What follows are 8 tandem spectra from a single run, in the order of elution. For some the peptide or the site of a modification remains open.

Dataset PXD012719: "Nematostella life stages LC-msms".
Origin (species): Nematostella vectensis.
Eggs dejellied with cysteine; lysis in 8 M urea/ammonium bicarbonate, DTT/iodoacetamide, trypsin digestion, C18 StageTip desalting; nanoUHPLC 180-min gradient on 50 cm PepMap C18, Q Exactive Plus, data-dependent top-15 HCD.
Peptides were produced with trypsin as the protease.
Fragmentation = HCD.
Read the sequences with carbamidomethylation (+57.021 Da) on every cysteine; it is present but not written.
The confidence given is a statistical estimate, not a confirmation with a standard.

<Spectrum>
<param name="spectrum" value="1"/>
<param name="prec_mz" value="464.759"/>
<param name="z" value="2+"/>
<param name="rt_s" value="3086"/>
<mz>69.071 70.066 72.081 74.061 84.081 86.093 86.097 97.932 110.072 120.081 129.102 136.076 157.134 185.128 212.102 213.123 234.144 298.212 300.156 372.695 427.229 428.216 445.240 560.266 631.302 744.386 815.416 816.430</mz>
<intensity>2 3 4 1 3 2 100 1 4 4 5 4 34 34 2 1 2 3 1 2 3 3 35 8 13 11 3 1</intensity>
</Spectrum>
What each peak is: none
Putative IDs: none found

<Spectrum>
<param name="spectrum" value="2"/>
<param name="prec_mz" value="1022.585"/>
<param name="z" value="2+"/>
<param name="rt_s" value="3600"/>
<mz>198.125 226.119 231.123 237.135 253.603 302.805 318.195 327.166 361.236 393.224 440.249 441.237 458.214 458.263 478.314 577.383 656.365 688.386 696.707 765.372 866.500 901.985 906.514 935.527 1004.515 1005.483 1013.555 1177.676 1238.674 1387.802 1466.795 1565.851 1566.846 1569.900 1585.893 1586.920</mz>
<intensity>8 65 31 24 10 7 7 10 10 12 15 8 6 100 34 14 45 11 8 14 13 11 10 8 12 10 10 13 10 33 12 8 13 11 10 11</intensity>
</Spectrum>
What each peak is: none
Putative IDs: none found

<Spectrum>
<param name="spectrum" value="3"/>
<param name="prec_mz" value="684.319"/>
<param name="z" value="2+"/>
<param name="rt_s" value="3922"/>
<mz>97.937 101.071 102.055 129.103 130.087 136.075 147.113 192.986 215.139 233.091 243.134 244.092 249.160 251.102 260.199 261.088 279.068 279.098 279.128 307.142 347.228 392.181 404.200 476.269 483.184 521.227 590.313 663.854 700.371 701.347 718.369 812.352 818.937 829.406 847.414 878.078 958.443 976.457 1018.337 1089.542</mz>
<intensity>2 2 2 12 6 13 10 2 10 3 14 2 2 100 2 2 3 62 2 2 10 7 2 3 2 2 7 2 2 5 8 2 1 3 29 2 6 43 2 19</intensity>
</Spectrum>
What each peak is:
y1 +K	147.113
y8	976.457
y9 +L	1089.542
b2 +YD	279.098
b3 +L	392.181
y1-18	129.103
y1-17	130.087
y8-18	958.443
b2-18	261.088
a2	251.102
internal NE	244.092
Q immonium	101.071
E immonium	102.055
Y immonium	136.075
Putative IDs: {"YDLLQNEDETK": "possible"}

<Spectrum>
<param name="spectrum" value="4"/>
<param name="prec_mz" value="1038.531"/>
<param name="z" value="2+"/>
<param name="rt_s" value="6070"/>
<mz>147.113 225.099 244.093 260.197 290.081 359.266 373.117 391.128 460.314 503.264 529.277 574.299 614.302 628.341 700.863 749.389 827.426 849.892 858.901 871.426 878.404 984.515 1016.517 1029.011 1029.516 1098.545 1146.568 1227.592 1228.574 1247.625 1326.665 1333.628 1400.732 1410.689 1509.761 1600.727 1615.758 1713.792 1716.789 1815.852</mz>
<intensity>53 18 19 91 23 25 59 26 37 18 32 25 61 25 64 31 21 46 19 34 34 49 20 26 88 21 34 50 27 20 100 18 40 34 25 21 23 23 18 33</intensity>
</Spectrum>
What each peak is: none
Putative IDs: unknown

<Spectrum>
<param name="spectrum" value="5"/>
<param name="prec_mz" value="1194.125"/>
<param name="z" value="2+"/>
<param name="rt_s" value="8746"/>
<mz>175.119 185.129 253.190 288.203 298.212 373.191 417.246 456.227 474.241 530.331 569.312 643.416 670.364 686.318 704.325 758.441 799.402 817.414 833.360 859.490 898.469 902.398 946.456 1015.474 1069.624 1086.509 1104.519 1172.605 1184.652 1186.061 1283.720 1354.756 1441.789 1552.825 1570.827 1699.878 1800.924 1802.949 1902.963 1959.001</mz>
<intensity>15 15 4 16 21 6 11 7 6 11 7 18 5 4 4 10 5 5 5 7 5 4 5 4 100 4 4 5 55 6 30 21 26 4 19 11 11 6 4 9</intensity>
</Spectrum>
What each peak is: none
Putative IDs: not identified

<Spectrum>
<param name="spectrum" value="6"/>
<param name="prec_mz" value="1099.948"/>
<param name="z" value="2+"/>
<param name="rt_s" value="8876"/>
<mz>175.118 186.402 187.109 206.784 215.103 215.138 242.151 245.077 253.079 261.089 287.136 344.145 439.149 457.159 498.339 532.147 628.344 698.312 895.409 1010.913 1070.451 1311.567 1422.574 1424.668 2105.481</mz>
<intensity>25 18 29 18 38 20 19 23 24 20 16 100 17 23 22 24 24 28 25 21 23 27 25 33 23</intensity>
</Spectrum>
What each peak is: none
Putative IDs: no reliable match

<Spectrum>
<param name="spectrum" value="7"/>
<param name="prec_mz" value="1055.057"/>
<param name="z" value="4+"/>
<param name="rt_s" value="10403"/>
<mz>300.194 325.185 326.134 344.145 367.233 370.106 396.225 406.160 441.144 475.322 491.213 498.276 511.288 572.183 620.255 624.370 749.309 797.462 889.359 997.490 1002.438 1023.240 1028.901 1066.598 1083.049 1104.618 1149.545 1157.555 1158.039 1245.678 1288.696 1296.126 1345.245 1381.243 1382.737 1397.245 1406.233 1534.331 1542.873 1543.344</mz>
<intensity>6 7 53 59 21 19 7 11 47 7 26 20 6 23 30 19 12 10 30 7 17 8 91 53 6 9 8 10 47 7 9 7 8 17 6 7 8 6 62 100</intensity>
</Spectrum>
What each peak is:
y4	475.322
y8	997.490
y22(2+)	1288.696
y23(2+) +L	1345.245
y27(2+)	1542.873
y27(3+)	1028.901
y28(3+) +I	1066.598
b3 +(ac)-ATE	344.145
b4 +F	491.213
b5 +E	620.255
b6 +E	749.309
y27-17(2+)	1534.331
b3-18	326.134
b8-18	889.359
b9-18	1002.438
internal LSV	300.194
internal IPN	325.185
internal PNLA	396.225
internal EFE	406.160
Putative IDs: {"(ac)-ATEFEEGTLIPNLALSVIIRPVLDELSKEYDEDTVKK": "probable"}

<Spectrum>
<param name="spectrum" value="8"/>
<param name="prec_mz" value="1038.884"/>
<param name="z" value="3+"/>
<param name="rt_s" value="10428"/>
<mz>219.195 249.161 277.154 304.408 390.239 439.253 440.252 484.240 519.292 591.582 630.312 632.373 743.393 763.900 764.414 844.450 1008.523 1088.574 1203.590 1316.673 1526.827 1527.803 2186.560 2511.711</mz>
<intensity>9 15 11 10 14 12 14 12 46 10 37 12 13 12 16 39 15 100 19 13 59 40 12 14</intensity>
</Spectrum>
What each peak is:
y4	519.292
y5 +L	632.373
y7 +PD	844.450
y9 +PF	1088.574
y10 +D	1203.590
y11 +L	1316.673
y13 +PL	1526.827
b2 +YL	277.154
b3 +I	390.239
a2	249.161
internal PLLD	439.253
Putative IDs: {"YLIVECTPSLLDAIPLLDPFPDLPQFK": "probable"}